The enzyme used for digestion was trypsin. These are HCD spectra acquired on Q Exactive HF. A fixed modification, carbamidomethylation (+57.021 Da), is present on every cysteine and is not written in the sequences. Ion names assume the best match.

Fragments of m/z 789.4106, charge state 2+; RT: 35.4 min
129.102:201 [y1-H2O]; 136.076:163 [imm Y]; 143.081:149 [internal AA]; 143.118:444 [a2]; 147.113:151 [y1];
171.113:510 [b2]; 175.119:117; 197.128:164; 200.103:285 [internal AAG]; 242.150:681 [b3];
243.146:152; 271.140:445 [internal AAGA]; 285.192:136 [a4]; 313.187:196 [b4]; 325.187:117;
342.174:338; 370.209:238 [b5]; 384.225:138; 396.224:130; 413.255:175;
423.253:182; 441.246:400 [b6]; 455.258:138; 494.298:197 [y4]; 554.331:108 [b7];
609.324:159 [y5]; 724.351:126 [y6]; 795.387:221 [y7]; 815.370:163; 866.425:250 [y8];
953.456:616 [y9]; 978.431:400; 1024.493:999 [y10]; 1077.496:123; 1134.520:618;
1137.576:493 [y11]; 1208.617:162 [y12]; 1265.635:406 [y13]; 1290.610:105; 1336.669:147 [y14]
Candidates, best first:
1. AVAAGAIASAADDAYIK, very high
Formula: C69H112N18O24; Monoisotopic mass: 1576.8097 Da; Mass error: -1.9 ppm; Intensity explained: 72%; Measured neutral mass: 1576.807 Da